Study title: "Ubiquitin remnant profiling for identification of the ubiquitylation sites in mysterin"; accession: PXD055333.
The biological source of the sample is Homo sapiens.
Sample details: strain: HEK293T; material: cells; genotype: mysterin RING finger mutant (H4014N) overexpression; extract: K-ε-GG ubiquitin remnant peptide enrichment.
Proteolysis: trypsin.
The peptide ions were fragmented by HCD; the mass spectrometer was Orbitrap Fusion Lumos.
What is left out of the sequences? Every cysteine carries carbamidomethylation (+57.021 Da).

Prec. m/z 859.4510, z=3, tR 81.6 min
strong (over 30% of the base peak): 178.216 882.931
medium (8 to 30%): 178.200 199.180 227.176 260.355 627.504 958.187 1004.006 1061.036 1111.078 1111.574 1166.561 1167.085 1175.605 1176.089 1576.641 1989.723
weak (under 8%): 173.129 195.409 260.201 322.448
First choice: LIETLK[GG]PFGVFEEEEELQRR [tentative]
Measured neutral mass: 2575.331 Da
Assignments:
y14++ 882.931
y15++ 1004.006
y17++ 1111.078
y18++ 1175.605
b2 227.176
y18-H2O++ 1166.561
y18-NH3++ 1167.085
a2 199.180
y17++ M+1 1111.574